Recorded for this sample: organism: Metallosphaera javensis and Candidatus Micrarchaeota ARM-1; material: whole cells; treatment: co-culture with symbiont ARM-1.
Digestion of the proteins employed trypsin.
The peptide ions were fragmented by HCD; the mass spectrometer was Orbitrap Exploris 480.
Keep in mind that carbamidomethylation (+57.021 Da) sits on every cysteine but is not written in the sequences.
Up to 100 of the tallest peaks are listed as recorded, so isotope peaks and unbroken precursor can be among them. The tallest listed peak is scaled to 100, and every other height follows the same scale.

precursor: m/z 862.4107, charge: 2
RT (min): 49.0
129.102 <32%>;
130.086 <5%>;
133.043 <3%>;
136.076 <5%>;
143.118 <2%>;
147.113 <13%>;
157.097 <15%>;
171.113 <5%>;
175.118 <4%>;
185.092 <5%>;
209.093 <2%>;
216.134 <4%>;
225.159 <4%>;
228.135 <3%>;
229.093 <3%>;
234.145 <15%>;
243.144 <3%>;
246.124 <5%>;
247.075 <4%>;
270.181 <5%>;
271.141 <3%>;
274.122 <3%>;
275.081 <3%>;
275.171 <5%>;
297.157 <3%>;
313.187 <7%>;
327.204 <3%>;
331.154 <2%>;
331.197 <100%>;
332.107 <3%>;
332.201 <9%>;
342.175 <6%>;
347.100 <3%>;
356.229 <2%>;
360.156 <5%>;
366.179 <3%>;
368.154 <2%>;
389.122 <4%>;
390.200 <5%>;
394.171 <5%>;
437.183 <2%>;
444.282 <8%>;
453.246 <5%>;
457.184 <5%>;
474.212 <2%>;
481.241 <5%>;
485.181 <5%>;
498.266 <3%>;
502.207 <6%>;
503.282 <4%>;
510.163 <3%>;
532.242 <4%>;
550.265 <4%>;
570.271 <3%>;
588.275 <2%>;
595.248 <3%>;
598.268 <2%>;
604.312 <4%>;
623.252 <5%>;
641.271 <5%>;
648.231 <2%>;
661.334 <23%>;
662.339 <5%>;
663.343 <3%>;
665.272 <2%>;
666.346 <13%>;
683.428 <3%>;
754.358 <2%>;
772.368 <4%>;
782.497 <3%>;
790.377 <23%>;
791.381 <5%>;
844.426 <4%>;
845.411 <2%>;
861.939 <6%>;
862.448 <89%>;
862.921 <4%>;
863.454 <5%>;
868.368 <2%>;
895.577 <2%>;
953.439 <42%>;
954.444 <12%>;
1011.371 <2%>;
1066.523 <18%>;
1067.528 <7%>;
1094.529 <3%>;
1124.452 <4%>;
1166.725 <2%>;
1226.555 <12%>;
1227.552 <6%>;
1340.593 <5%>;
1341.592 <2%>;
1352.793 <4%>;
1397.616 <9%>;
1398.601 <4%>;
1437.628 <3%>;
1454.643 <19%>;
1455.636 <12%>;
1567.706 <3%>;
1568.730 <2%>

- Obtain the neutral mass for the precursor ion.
  The expression (m/z − 1.00728) × 2 evaluates to 1722.807 Da.

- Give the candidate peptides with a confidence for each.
  GVLGGNCLYEGCIPSK
Reliability: 99%

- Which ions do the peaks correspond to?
  129.102 = a2 | 130.086 = y1-NH3 | 133.043 = immonium C(cam) | 136.076 = immonium Y | 143.118 = int(LG-CO) | 147.113 = y1 | 157.097 = b2 | 171.113 = int(LG) | 185.092 = int(PS) | 216.134 = y2-H2O | 228.135 = int(LGG) | 229.093 = int(GGN) | 234.145 = y2 | 270.181 = b3 | 274.122 = int(CL) | 275.081 = int(NC) | 313.187 = y3-H2O | 327.204 = b4 | 331.197 = y3 | 332.201 = y3 iso1 | 342.175 = int(LGGN) | 347.100 = int(EGC) | 389.122 = int(GGNC) | 437.183 = int(CLY) | 444.282 = y4 | 481.241 = b6-NH3 | 498.266 = b6 | 510.163 = int(YEGC) | 604.312 = y5 | 641.271 = b7-NH3 | 661.334 = y6 | 662.339 = y6 iso1 | 663.343 = y6 iso2 | 754.358 = b8-NH3 | 772.368 = y7-H2O | 790.377 = y7 | 791.381 = y7 iso1 | 953.439 = y8 | 954.444 = y8 iso1 | 1066.523 = y9 | 1067.528 = y9 iso1 | 1226.555 = y10 | 1227.552 = y10 iso1 | 1340.593 = y11 | 1341.592 = y11 iso1 | 1397.616 = y12 | 1454.643 = y13 | 1455.636 = y13 iso1

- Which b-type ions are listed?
  b2, b3, b4 and b6.

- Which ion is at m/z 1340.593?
  Identity of m/z 1340.593: y11 - the last 11 residues (NCLYEGCIPSK), charge 1+.

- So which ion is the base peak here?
  The peak at m/z 331.197 is y3: the last 3 residues (PSK), charge 1+.

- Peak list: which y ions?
  y1, y2, y3, y4, y5, y6, y7, y8, y9, y10, y11, y12 and y13.